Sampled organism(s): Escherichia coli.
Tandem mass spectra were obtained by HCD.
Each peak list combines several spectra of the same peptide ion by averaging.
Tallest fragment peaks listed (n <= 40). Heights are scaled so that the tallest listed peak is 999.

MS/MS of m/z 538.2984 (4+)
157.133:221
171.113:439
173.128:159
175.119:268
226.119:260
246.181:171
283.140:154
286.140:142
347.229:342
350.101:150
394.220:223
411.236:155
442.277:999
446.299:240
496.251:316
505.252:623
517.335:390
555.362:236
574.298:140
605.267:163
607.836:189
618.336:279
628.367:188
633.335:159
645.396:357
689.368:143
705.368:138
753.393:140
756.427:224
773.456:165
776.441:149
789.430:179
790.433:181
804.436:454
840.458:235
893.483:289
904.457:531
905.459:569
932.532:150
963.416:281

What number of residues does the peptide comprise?
19 residues.

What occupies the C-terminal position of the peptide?
Lysine, symbol K.

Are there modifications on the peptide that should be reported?
None.

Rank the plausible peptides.
  GRYQISVKPQGYQQAVTVK: high, 99%

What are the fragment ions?
246.181 y2 +VK; 347.229 y3 +T; 446.299 y4 +V; 517.335 y5 +A; 645.396 y6 +Q; 773.456 y7 +Q; 505.252 b4; 618.336 b5 +I; 705.368 b6 +S; 804.436 b7 +V; 932.532 b8 +K; 607.836 b11^2 +PQG; 689.368 b12^2 +Y; 753.393 b13^2 +Q; 628.367 y6-17; 756.427 y7-17; 776.441 a7; 171.113 internal AV; 226.119 internal PQ; 283.140 internal PQG; 411.236 internal KPQG

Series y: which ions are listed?
y2, y3, y4, y5, y6 and y7.

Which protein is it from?
Outer membrane protein assembly factor BamC (bamC, P0A903), residues 159 to 177.